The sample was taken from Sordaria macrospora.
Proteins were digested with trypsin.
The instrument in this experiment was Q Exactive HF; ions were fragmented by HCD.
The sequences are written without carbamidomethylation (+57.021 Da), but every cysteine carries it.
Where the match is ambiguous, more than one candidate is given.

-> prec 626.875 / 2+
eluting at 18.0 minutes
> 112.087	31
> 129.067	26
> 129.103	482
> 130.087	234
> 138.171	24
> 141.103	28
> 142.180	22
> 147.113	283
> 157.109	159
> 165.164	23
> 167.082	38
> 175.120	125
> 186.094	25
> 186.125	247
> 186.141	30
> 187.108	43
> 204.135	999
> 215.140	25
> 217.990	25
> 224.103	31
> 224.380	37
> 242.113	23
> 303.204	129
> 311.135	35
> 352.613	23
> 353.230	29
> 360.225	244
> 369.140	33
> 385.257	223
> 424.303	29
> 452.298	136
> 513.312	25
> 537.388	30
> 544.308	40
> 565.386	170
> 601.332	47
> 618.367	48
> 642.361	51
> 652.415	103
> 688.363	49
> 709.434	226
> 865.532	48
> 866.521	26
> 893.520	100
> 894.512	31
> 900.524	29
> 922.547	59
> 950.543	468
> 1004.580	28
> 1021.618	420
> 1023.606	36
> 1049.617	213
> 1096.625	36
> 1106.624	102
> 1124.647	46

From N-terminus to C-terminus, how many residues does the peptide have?
It contains 13 residues.

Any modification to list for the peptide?
No, there is none to report.

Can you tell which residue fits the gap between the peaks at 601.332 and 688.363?
Here the gap is 87.031, a match for serine (S) with its residue mass of 87.032.

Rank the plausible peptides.
RPVVISGPSGVGK [secure, 99%]

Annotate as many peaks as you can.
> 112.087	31 [imm. R-NH3]
> 129.067	26 [none]
> 129.103	482 [y_1-H2O]
> 130.087	234 [y_1-NH3]
> 138.171	24 [none]
> 141.103	28 [none]
> 142.180	22 [none]
> 147.113	283 [y_1]
> 157.109	159 [none]
> 165.164	23 [none]
> 167.082	38 [none]
> 175.120	125 [none]
> 186.094	25 [none]
> 186.125	247 [y_2-H2O]
> 186.141	30 [none]
> 187.108	43 [y_2-NH3]
> 204.135	999 [y_2]
> 215.140	25 [none]
> 217.990	25 [none]
> 224.103	31 [internal SGP-H2O]
> 224.380	37 [none]
> 242.113	23 [internal SGP]
> 303.204	129 [y_3]
> 311.135	35 [none]
> 352.613	23 [none]
> 353.230	29 [b_3]
> 360.225	244 [y_4]
> 369.140	33 [none]
> 385.257	223 [none]
> 424.303	29 [a_4]
> 452.298	136 [b_4]
> 513.312	25 [none]
> 537.388	30 [a_5]
> 544.308	40 [y_6]
> 565.386	170 [b_5]
> 601.332	47 [y_7]
> 618.367	48 [prec-NH3++]
> 642.361	51 [none]
> 652.415	103 [b_6]
> 688.363	49 [y_8]
> 709.434	226 [b_7]
> 865.532	48 [a_9]
> 866.521	26 [none]
> 893.520	100 [b_9]
> 894.512	31 [none]
> 900.524	29 [y_10]
> 922.547	59 [a_10]
> 950.543	468 [b_10]
> 1004.580	28 [none]
> 1021.618	420 [a_11]
> 1023.606	36 [none]
> 1049.617	213 [b_11]
> 1096.625	36 [y_12]
> 1106.624	102 [b_12]
> 1124.647	46 [none]

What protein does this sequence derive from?
guanylate kinase (SMACR_01050, A0A8S8ZW15), residues 29 to 41.

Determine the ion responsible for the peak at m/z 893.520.
The peak at m/z 893.520 is b_9: the first 9 residues (RPVVISGPS), charge 1+.

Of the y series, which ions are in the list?
y1, y2, y3, y4, y6, y7, y8, y10 and y12.

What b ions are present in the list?
b3, b4, b5, b6, b7, b9, b10, b11 and b12.